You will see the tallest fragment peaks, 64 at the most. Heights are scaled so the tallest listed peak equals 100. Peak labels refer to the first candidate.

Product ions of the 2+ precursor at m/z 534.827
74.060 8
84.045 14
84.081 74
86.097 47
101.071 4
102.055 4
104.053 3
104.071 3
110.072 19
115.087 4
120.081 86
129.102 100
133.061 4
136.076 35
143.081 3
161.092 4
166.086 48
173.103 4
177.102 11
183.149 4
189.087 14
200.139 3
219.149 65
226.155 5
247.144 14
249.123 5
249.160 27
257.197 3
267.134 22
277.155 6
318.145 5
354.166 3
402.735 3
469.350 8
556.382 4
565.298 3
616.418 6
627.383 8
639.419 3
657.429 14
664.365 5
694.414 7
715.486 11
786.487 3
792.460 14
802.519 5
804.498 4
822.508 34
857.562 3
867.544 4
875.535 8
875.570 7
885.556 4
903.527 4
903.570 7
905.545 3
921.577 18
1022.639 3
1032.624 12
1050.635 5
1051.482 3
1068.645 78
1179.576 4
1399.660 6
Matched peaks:
166.086  y1
267.134  y2
354.166  y3
694.414  y6
822.508  y7
921.577  y8
247.144  b2
616.418  b5
715.486  b6
802.519  b7
903.570  b8
249.123  y2-H2O
804.498  y7-H2O
885.556  b8-H2O
219.149  a2
875.570  a8
1068.645  p
161.092  internal ST-CO
189.087  internal ST
257.197  internal KK
469.350  internal VKKL
74.060  T immonium
84.081  K-NH3 immonium
86.097  L/I immonium
120.081  F immonium
Suggested sequence: FVKKLVSTF - confident
PTMs: none; Explained intensity: 61%; Protein match: Transformation/transcription domain-associated protein (TRRAP, Q9Y4A5); Location: 3370-3378; Organism: Homo sapiens; Order taken from the database: K4-L5

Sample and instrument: The study covers Homo sapiens and Human immunodeficiency virus 1. Sample details: strain: CD4.221-C*12:02; material: B lymphoblastoid cells; treatment: HIV-1 NL4-3 PolV472A infection; genotype: virus Pol V472A mutant; time: 3 days post infection; extract: HLA class I peptides (W6/32 immunoprecipitation); fraction: even fraction pool. No protease was used to prepare these peptides. MS used: Q Exactive HF.